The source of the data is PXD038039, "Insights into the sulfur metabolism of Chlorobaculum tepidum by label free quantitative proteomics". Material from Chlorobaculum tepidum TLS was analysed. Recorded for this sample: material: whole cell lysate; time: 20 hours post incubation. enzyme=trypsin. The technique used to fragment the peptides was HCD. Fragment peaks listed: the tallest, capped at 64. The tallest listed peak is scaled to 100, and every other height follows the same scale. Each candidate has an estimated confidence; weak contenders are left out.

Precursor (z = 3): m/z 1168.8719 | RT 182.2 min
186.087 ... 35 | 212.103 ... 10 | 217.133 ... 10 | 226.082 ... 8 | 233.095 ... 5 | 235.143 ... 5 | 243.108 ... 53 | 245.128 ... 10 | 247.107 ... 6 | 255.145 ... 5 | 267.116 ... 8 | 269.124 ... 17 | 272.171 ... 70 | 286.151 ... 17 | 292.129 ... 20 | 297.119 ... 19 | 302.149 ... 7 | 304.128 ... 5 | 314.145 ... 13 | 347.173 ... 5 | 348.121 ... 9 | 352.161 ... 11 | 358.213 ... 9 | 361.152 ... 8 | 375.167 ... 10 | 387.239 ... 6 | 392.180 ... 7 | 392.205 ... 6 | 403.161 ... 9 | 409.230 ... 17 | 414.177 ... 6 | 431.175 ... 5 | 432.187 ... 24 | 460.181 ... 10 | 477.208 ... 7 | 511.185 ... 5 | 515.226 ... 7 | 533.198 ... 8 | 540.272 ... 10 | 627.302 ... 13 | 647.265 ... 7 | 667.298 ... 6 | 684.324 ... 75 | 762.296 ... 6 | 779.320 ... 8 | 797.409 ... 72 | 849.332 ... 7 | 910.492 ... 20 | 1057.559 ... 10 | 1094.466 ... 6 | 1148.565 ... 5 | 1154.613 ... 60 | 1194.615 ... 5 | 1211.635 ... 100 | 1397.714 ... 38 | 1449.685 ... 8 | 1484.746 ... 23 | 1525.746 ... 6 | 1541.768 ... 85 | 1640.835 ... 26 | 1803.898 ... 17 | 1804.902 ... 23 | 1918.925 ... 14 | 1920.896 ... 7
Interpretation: GQGAYMTDVDGNTYLDYVGSWGPFILGSMHPR
Match confidence: high
Modifications: none
Bonds covered: 21 of 31
Protein's organism: Chlorobaculum tepidum
Observed mass: 3503.594 Da
Stretches of unproven order: G1-Q2, M6-N12, T13-L15, P31-R32
Fragment ions: 186.087 = b2, 217.133 = PF-CO internal, 226.082 = b3-NH3, 233.095 = MT internal, 243.108 = b3, 245.128 = PF internal, 255.145 = y2-NH3, 272.171 = y2, 286.151 = a4, 292.129 = GAY internal, 297.119 = b4-NH3, 302.149 = GPF internal, 314.145 = b4, 348.121 = MTD internal, 358.213 = PFI internal, 392.180 = YLD internal, 392.205 = y3-NH3, 409.230 = y3, 431.175 = TDVD internal, 460.181 = b5-NH3, 477.208 = b5, 511.185 = YMTD internal, 540.272 = y4, 627.302 = y5, 667.298 = y6-NH3, 684.324 = y6, 797.409 = y7, 910.492 = y8, 1057.559 = y9, 1148.565 = y20++, 1154.613 = y10, 1194.615 = y11-NH3, 1211.635 = y11, 1397.714 = y12, 1484.746 = y13, 1541.768 = y14, 1640.835 = y15, 1803.898 = y16, 1804.902 = y16 13C, 1918.925 = y17